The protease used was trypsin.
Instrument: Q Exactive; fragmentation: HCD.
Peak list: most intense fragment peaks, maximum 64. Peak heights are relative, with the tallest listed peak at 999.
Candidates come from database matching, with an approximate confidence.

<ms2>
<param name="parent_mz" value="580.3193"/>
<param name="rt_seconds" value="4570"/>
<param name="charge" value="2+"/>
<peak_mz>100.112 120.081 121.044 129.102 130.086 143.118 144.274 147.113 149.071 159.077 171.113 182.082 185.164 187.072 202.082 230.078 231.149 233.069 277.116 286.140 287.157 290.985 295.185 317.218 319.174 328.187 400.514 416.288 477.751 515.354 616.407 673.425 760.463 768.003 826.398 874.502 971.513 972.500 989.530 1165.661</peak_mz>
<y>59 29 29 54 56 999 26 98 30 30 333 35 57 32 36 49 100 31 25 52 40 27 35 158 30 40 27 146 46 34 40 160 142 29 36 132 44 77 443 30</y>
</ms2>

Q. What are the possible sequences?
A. AVDNSGTVVGIK (99%)

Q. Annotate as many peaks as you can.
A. y1 147.11, y3 317.22, y4 416.29, y5 515.35, y6 616.41, y7 673.43, y8 760.46, y9 874.50, y10 989.53, b2 171.11, b3 286.14, y1-H2O 129.10, y1-NH3 130.09, y10-H2O 971.51, y10-NH3 972.50, b9-NH3 826.40, a2 143.12, int. GT 159.08, int. NS 202.08, int. DN 230.08

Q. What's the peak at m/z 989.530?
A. What appears at m/z 989.530 is y10, namely the last 10 residues (DNSGTVVGIK), charge 1+.